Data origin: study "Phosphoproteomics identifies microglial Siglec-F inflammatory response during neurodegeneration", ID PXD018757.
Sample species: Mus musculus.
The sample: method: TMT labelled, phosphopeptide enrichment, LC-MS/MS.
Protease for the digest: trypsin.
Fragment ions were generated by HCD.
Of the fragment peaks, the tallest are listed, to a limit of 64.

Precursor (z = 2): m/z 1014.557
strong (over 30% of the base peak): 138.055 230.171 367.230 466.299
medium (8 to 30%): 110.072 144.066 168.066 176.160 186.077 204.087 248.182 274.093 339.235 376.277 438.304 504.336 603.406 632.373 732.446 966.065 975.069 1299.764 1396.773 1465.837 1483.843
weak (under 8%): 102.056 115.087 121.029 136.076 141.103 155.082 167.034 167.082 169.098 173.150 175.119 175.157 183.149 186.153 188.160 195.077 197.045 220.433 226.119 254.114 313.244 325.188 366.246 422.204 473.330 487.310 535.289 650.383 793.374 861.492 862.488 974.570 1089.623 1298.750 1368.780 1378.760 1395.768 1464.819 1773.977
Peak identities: 376.277 -> y1, 504.336 -> y2, 603.406 -> y3, 732.446 -> y4, 861.492 -> y5, 974.570 -> y6, 1298.750 -> y9, 367.230 -> b1, 466.299 -> b2, 487.310 -> y2-NH3, 1464.819 -> y11-H3PO4, 632.373 -> b4-H3PO4, 339.235 -> a1, 438.304 -> a2, 325.188 -> int PLN, 102.056 -> imm E, 110.072 -> imm H, 230.171 -> intact tag
Call: [TMT6plex]-HVPS[Phospho]PLNLEEVQK[TMT6plex]
ID confidence: near certain
Formula: C82[13C]8H149N20[15N]2O28P
Monoisotopic mass: 2027.0858 Da
Matched intensity: 55%
Bonds covered: 9 of 12
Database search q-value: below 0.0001
Source protein: SH3-containing GRB2-like protein 3-interacting protein 1 (Sgip1, Q8VD37)
Position in protein: 368-380
Organism: Mus musculus
Stretches of unproven order: P3-S4, P5-N7